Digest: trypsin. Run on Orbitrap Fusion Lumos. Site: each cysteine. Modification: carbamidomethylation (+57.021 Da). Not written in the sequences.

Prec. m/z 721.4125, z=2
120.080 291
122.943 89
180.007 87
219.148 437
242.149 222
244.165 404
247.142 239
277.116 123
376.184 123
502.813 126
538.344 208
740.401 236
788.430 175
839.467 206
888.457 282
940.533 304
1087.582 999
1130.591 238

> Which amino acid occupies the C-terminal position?
Residue: arginine (R).

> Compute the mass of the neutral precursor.
M = (m/z − 1.00728) × 2 = 1440.810 Da.

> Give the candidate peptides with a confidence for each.
* ALGIFTVSDHILR (99%)

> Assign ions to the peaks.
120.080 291 imm. F
122.943 89 ?
180.007 87 ?
219.148 437 ?
242.149 222 b3
244.165 404 ?
247.142 239 ?
277.116 123 ?
376.184 123 ?
502.813 126 ?
538.344 208 y4
740.401 236 y6
788.430 175 ?
839.467 206 y7
888.457 282 ?
940.533 304 ?
1087.582 999 y9
1130.591 238 ?

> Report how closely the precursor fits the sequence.
The computed m/z is 721.4117; the error is therefore +1.1 ppm.

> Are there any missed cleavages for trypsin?
None were missed.